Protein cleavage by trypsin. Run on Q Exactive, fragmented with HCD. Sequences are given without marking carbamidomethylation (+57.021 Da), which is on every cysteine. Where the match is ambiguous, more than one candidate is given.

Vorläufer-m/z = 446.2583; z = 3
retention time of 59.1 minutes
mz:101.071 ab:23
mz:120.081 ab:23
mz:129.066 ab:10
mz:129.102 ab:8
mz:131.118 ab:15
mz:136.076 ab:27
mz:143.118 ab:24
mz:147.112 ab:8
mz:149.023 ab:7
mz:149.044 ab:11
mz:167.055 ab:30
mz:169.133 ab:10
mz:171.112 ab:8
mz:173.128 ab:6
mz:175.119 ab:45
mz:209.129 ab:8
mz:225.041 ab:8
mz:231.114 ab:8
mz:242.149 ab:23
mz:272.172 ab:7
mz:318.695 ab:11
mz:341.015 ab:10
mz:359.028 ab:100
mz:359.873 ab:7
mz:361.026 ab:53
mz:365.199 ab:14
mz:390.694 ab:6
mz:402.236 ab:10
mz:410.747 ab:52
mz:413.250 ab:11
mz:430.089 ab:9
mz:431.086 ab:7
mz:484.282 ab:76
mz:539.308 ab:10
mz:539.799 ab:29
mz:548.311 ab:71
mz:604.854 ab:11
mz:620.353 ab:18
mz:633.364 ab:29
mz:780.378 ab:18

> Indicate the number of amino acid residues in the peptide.
It has 12 residues.

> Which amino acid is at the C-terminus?
Arginine, i.e. R.

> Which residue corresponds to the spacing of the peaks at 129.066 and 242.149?
They sit 113.083 apart, and that matches leucine or isoleucine (L/I) (residue mass 113.084).

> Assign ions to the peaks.
175.119 [y1 +R], 410.747 [y7^2], 484.282 [y8^2 +F], 548.311 [y9^2 +Q], 604.854 [y10^2 +L], 633.364 [y11^2 +G], 129.066 [b2 +AG], 242.149 [b3 +L], 402.236 [y7-NH3^2], 539.799 [y9-NH3^2], 101.071 [a2], 143.118 [internal-GL-CO], 171.112 [internal-GL], 120.081 [immonium F]

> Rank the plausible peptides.
AGLQFPVGRVHR
Assignment confidence: 99%
Close rivals: none close

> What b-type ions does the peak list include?
b2 and b3.

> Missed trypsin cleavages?
The sequence shows 1: after R9.

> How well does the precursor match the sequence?
We calculate m/z 446.2581, so the error is +0.5 ppm.

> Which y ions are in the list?
y1, y7, y8, y9, y10 and y11.